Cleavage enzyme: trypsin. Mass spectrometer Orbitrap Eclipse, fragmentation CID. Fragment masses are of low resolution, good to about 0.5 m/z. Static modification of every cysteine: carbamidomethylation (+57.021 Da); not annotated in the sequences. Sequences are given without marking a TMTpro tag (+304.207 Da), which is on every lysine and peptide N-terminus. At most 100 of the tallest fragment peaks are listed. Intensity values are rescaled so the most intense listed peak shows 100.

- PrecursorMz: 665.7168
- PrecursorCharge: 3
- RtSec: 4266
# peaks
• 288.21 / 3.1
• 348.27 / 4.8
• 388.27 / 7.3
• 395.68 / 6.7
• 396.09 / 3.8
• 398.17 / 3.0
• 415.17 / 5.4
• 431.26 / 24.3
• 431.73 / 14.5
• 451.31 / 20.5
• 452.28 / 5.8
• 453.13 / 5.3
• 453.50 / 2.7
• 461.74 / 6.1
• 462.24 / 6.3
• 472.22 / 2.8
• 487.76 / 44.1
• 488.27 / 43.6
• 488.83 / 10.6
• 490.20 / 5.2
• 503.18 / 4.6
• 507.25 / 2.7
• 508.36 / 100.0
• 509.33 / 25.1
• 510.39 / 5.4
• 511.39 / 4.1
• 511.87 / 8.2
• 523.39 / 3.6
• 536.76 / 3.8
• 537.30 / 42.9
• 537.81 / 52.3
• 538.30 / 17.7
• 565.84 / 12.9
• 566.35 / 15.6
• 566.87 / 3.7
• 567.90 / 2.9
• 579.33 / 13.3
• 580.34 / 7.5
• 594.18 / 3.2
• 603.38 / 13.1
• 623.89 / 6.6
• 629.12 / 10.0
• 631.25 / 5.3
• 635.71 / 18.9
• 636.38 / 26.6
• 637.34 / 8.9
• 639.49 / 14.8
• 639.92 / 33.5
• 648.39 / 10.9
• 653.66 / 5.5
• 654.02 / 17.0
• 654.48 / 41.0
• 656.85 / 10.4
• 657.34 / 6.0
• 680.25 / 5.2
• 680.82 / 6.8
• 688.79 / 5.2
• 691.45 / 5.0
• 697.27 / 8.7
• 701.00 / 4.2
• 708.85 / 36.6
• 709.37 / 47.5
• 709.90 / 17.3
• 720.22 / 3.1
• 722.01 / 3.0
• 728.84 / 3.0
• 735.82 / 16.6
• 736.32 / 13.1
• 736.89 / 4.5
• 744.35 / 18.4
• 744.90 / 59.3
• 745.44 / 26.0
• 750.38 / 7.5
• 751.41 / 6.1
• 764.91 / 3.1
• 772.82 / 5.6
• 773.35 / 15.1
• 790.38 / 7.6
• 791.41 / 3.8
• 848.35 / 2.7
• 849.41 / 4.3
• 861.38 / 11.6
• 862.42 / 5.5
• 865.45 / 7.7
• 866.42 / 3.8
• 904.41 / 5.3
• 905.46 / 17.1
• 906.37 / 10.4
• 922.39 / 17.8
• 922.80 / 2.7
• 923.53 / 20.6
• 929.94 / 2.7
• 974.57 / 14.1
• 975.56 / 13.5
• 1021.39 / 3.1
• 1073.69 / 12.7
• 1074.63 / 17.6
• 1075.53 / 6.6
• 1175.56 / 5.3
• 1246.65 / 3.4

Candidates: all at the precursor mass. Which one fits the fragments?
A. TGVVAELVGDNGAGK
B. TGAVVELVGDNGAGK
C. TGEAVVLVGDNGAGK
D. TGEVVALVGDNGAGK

Answer D: TGEVVALVGDNGAGK. Matched b and y ions by option: 14 for A, 14 for B, 14 for C and 17 for D.

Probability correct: 0.99
Ion assignments: 451.31 -> y1+ | 452.28 -> y1+ 13C | 461.74 -> y7++ | 487.76 -> b7++ | 508.36 -> y2+ | 509.33 -> y2+ 13C | 537.81 -> b8++ | 565.84 -> b9++ | 579.33 -> y3+ | 603.38 -> y10++ | 636.38 -> y4+ | 637.34 -> y4+ 13C | 691.45 -> b4+ | 709.37 -> b12++ | 744.90 -> b13++ | 750.38 -> y5+ | 773.35 -> b14++ or b5-NH3+ | 790.38 -> b5+ | 791.41 -> b5+ 13C | 861.38 -> b6+ | 862.42 -> b6+ 13C | 865.45 -> y6+ | 866.42 -> y6+ 13C | 905.46 -> y7-NH3+ | 906.37 -> y7-NH3+ 13C | 922.39 -> y7+ | 974.57 -> b7+ | 1073.69 -> b8+